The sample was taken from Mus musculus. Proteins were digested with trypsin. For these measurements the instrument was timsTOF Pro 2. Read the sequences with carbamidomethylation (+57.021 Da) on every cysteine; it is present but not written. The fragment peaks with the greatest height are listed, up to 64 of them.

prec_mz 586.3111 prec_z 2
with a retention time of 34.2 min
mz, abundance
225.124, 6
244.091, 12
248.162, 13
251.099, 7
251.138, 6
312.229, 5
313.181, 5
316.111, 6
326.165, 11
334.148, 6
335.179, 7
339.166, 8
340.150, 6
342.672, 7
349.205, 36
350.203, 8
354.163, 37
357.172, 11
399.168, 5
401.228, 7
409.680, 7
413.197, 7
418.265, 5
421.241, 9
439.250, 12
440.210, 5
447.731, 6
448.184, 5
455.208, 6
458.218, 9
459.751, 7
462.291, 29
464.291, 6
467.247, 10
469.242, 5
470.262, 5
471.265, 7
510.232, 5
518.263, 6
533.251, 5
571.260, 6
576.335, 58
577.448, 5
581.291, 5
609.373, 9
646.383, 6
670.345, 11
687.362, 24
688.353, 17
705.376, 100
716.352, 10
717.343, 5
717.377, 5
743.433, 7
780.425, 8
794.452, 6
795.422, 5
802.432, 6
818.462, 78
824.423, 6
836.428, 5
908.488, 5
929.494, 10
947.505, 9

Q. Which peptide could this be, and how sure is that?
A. (pyro)-QLELENLTTK (0.99)

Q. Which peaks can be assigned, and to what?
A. b2 (225.124) | int EN (244.091) | y2 (248.162) | y3 (349.205) | b3 (354.163) | y4 (462.291) | b4 (467.247) | int LENL (470.262) | y5 (576.335) | y6-H2O (687.362) | y6-NH3 (688.353) | y6 (705.376) | y7 (818.462) | y8-H2O (929.494) | y8 (947.505)

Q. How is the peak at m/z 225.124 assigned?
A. Ion b2 is the peak at m/z 225.124: the first 2 residues (QL), charge 1+.

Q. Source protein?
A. Tyrosine-protein phosphatase non-receptor type 1 (Ptpn1, P35821), residues 157 to 166.

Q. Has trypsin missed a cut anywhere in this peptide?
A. None.

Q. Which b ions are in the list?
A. b2, b3 and b4.